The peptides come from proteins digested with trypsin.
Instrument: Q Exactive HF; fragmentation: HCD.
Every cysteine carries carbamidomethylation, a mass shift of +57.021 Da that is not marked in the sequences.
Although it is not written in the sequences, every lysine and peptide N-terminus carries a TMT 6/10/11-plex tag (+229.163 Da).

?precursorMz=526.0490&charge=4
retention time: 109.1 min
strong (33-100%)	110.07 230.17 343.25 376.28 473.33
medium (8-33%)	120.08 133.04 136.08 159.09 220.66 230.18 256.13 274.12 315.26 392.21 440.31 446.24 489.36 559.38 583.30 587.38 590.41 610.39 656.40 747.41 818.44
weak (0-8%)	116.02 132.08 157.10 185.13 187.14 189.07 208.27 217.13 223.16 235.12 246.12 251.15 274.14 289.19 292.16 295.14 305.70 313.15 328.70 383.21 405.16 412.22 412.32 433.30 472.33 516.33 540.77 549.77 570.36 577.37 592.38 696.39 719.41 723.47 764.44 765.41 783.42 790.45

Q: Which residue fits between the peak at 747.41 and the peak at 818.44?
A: gap=71.03; residue=alanine (A); residue mass=71.04

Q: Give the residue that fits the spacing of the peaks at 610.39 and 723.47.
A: The separation is 113.08, consistent with leucine or isoleucine (L/I) at residue mass 113.08.

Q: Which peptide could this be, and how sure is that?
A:
* LPFCAMGVSSVIHPK	99%

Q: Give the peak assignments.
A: {"immonium H": 110.07, "immonium F": 120.08, "immonium C(cam)": 133.04, "internal GV": 157.10, "internal MG": 189.07, "internal IH-CO": 223.16, "whole tag": 230.17, "internal HP": 235.12, "internal IH": 251.15, "internal VSS-H2O": 256.13, "internal VSS": 274.14, "y3^2": 305.70, "a1": 315.26, "b1": 343.25, "y1": 376.28, "internal PFC": 405.16, "y2": 473.33, "a3": 559.38, "b3": 587.38, "y3-H2O": 592.38, "y3": 610.39, "a4": 719.41, "y4": 723.47, "b4": 747.41, "a5": 790.45, "b5": 818.44}